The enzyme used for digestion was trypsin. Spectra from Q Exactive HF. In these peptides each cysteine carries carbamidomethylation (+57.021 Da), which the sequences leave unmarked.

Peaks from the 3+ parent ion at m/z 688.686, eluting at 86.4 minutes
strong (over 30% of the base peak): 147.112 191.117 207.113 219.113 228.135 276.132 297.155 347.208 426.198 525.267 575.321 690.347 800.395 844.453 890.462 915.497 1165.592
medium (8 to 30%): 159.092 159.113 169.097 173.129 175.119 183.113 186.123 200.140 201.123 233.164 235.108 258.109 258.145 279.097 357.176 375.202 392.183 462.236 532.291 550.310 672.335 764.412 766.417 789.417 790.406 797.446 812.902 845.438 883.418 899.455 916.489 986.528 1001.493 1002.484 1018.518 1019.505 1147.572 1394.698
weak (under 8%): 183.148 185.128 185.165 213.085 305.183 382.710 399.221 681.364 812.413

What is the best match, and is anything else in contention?
AFGVPAQEVFQTVDLWEK [99%]

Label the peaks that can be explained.
mz,ion
147.112,y1
159.092,Imm-W
169.097,PA internal
173.129,TV-CO internal
183.113,TV-H2O internal
191.117,a2
201.123,TV internal
219.113,b2
258.109,QE internal
258.145,y2-H2O
276.132,b3
297.155,PAQ internal
347.208,a4
357.176,QEV internal
375.202,b4
426.198,PAQE internal
462.236,y3
525.267,PAQEV internal
575.321,y4
672.335,y5-H2O
690.347,y5
789.417,y6
800.395,b8
845.438,y14^2+
890.462,y7
899.455,b9
1001.493,y8-NH3
1018.518,y8
1147.572,y9-H2O
1165.592,y9

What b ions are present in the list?
b2, b3, b4, b8 and b9.

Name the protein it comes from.
Transgelin (100123559, A0A7M7G979), residues 99 to 116.